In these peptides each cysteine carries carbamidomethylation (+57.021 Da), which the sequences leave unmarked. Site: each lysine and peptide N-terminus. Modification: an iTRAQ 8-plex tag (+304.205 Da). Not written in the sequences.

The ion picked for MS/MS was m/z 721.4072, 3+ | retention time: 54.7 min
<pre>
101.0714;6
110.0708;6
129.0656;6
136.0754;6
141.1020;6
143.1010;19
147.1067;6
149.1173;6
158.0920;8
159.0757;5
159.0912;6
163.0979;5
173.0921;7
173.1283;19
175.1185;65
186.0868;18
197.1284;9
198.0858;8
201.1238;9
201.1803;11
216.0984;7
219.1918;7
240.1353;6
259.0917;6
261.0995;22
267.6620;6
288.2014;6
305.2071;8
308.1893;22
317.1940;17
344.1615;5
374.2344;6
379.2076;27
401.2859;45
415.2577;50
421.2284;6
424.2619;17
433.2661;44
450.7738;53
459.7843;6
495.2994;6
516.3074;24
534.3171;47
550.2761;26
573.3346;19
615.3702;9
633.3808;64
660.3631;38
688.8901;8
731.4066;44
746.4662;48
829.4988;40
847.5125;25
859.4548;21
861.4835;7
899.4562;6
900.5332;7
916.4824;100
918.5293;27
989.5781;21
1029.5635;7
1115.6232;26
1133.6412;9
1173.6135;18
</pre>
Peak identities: y1 at 175.1185, y2 at 288.2014, y3 at 401.2859, y4 at 516.3074, y5 at 573.3346, y6 at 660.3631, y7 at 731.4066, y8 at 859.4548, y9 at 916.4824, y10 at 1029.5635, y12 at 1173.6135, b1 at 433.2661, b2 at 534.3171, b3 at 633.3808, b4 at 746.4662, b5 at 847.5125, b7 at 989.5781, b9 at 1133.6412, y1-NH3 at 158.0920, y8-H2O²⁺ at 421.2284, y9-NH3 at 899.4562, b3-H2O at 615.3702, b5-H2O at 829.4988, b6-H2O at 900.5332, b9-H2O at 1115.6232, int AG at 129.0656, int AS at 159.0757, int TA at 173.0921, int TV-CO at 173.1283, int GQ at 186.0868, int AGS-H2O at 198.0858, int TV at 201.1238, int AGS at 216.0984, imm Q at 101.0714
Hits:
  QTVLTAAGSIGQASGDLLR - very strong, 99%
Molecular formula: C85[13C]7H160N27[15N]O31; Error: -0.5 ppm; Explained intensity: 67%; Bonds covered: 16 of 18; Precursor neutral mass: 2161.200 Da

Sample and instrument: The protease here was trypsin. The mass spectrometer was Q Exactive.